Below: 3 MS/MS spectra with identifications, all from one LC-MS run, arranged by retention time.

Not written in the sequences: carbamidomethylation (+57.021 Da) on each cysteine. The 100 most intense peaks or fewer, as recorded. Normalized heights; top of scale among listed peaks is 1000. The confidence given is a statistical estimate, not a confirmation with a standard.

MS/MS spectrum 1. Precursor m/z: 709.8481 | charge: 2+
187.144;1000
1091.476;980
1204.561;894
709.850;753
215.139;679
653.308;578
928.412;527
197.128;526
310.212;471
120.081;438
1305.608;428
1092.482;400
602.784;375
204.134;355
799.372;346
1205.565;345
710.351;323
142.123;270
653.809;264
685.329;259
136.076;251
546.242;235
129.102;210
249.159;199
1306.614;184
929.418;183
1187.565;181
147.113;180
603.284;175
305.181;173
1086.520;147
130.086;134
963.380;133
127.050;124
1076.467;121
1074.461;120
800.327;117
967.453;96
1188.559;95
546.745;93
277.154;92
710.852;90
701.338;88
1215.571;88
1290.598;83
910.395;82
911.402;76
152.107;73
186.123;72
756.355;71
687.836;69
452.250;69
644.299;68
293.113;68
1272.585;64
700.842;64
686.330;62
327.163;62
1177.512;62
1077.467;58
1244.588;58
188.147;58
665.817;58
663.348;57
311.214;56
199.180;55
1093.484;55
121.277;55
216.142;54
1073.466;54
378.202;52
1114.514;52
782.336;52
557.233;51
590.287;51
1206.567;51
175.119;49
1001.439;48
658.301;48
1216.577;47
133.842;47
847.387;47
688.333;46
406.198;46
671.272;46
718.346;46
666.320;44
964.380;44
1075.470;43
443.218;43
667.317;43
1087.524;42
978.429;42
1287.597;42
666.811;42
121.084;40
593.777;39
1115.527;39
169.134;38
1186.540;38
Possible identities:
#1 ITLYENPNFTGK plus a sodium ion in place of a proton (+21.982 Da), site not determined, probability 0.90
What each peak is:
ion	m/z
a2	187.144
y9	1091.476
y10	1204.561
precursor 2+	709.850
b2	215.139
y11 2+	653.308
y8	928.412
b2-H2O	197.128
b3-H2O	310.212
Imm-F	120.081
y11	1305.608
y9 isotope	1092.482
y10 2+	602.784
y2	204.134
y10 isotope	1205.565
precursor 2+ isotope	710.351
y11 2+ isotope	653.809
Imm-Y	136.076
y9 2+	546.242
y1-H2O	129.102
internal LY-CO	249.159
y11 isotope	1306.614
y8 isotope	929.418
a10	1187.565
y1	147.113
y10 2+ isotope	603.284
y3	305.181
a9	1086.520
y1-NH3	130.086
b8	967.453
a10 isotope	1188.559
y9 2+ isotope	546.745
internal LY	277.154
precursor 2+ 2nd isotope	710.852
precursor-NH3 2+	701.338
b10	1215.571
y8-H2O	910.395
y8-H2O isotope	911.402
y2-H2O	186.123
b6	756.355
y4	452.250
y11-H2O 2+	644.299
b11	1272.585
precursor-H2O 2+	700.842
a11	1244.588
a2 isotope	188.147
y6	663.348
b3-H2O isotope	311.214
y9 2nd isotope	1093.484
b2 isotope	216.142
y9-H2O	1073.466
internal TLY	378.202
b9	1114.514
y10 2nd isotope	1206.567
b10 isotope	1216.577
a9 isotope	1087.524
y11-H2O	1287.597
Imm-F isotope	121.084
y10-H2O 2+	593.777
b9 isotope	1115.527
y10-H2O	1186.540

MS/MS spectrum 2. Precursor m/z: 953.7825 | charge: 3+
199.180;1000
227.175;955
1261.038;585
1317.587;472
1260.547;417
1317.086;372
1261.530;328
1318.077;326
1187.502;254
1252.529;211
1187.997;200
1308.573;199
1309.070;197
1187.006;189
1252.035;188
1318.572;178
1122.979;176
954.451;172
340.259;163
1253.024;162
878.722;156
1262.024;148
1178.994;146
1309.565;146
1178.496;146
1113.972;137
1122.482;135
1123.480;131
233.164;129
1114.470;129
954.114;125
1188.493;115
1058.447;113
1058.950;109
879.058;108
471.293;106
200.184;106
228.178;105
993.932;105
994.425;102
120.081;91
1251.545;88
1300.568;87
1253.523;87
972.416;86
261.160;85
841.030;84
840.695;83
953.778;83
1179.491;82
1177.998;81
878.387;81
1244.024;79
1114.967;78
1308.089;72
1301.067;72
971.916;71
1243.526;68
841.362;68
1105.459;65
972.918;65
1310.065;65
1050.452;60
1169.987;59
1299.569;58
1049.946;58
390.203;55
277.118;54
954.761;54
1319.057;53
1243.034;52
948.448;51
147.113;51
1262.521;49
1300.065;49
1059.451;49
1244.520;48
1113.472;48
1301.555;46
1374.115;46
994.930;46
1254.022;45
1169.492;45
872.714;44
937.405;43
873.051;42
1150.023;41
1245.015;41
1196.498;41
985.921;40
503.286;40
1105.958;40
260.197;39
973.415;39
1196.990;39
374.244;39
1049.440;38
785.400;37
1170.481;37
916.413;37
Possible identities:
#1 IIIFEQENFQGHSHELNGPCPNLK, carrying a potassium ion in place of a proton (+37.956 Da) at an undetermined site, probability 0.90
What each peak is:
ion	m/z
a2	199.180
b2	227.175
y21 2+ isotope	1261.038
y22 2+ isotope	1317.587
y21 2+	1260.547
y22 2+	1317.086
y21 2+ 2nd isotope	1261.530
y20 2+ isotope	1187.502
y21-NH3 2+ isotope	1252.529
y20 2+ 2nd isotope	1187.997
y22-NH3 2+	1308.573
y22-NH3 2+ isotope	1309.070
y20 2+	1187.006
y21-NH3 2+	1252.035
y19 2+ isotope	1122.979
precursor 3+ 2nd isotope	954.451
b3	340.259
y21-NH3 2+ 2nd isotope	1253.024
y22 3+ isotope	878.722
y21 2+ 3rd isotope	1262.024
y20-NH3 2+ isotope	1178.994
y22-NH3 2+ 2nd isotope	1309.565
y20-NH3 2+	1178.496
y19-NH3 2+	1113.972
y19 2+	1122.482
y19 2+ 2nd isotope	1123.480
internal IF-CO	233.164
y19-NH3 2+ isotope	1114.470
precursor 3+ isotope	954.114
y20 2+ 3rd isotope	1188.493
y18 2+	1058.447
y18 2+ isotope	1058.950
y22 3+ 2nd isotope	879.058
y4	471.293
a2 isotope	200.184
b2 isotope	228.178
y17 2+	993.932
y17 2+ isotope	994.425
Imm-F	120.081
y21-H2O 2+	1251.545
b22 2+	1300.568
y21-NH3 2+ 3rd isotope	1253.523
internal IF	261.160
y21 3+ isotope	841.030
y21 3+	840.695
precursor 3+	953.778
y20-NH3 2+ 2nd isotope	1179.491
y20-H2O 2+	1177.998
y22 3+	878.387
y19-NH3 2+ 2nd isotope	1114.967
y22-H2O 2+	1308.089
b22 2+ isotope	1301.067
y21 3+ 2nd isotope	841.362
y22-NH3 2+ 3rd isotope	1310.065
y18-NH3 2+ isotope	1050.452
y11-NH3	1299.569
y18-NH3 2+	1049.946
internal IFE	390.203
internal FE	277.118
y1	147.113
y18 2+ 2nd isotope	1059.451
y19-H2O 2+	1113.472
y17 2+ 2nd isotope	994.930
internal IIFE	503.286
y2	260.197
y3	374.244
y18-H2O 2+	1049.440
y7	785.400

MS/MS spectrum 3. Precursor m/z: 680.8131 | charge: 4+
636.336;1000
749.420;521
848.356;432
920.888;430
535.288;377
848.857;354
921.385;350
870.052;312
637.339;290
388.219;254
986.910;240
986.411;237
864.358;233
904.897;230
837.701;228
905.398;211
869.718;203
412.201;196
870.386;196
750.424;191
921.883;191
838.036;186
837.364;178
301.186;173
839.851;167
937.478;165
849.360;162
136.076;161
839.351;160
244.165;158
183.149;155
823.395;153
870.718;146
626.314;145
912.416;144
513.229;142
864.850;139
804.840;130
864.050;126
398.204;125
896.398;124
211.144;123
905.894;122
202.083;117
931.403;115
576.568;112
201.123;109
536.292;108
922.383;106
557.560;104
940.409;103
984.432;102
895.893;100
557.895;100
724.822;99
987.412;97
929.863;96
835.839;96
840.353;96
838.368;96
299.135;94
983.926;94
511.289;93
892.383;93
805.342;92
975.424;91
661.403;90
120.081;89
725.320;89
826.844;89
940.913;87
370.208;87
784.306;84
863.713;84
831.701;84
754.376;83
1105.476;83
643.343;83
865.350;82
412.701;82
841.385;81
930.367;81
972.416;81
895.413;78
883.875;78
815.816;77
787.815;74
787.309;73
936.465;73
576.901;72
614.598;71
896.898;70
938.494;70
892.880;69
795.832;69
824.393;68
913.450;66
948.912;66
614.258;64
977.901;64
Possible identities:
#1 LPSNVDQSALSCSLSADGMLTFSGPK plus a potassium ion in place of a proton (+37.956 Da), site not determined, probability 0.90
What each peak is:
ion	m/z
y6	636.336
y7	749.420
y16 2+	848.356
y5	535.288
y16 2+ isotope	848.857
y6 isotope	637.339
y4	388.219
y17 2+	904.897
y17 2+ isotope	905.398
y7 isotope	750.424
y3	301.186
y16-H2O 2+ isotope	839.851
y9	937.478
y16 2+ 2nd isotope	849.360
y16-H2O 2+	839.351
y2	244.165
a2	183.149
b8-H2O	823.395
b6	626.314
internal PSNVD	513.229
y15 2+	804.840
internal PSNV	398.204
y17-NH3 2+	896.398
b2	211.144
y17 2+ 2nd isotope	905.894
internal SN	202.083
y18-H2O 2+	931.403
internal LS	201.123
y5 isotope	536.292
y18 2+	940.409
y19 2+ isotope	984.432
y17-H2O 2+	895.893
y14 2+	724.822
y16-H2O 2+ 2nd isotope	840.353
internal PSN	299.135
y19 2+	983.926
b5	511.289
y15 2+ isotope	805.342
y19-NH3 2+	975.424
Imm-F	120.081
y14 2+ isotope	725.320
y18 2+ isotope	940.913
y4-H2O	370.208
b7	754.376
y21 2+	1105.476
b9-NH3	895.413
y17-NH3 2+ isotope	896.898
y15-H2O 2+	795.832
b8-H2O isotope	824.393

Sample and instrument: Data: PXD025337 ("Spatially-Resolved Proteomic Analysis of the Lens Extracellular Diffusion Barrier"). Biological source: Bos taurus. Sample conditions: material: lens cortex (laser capture microdissected). Digestion protease: trypsin. Instrument used: Q Exactive Plus. Fragmentation used: HCD.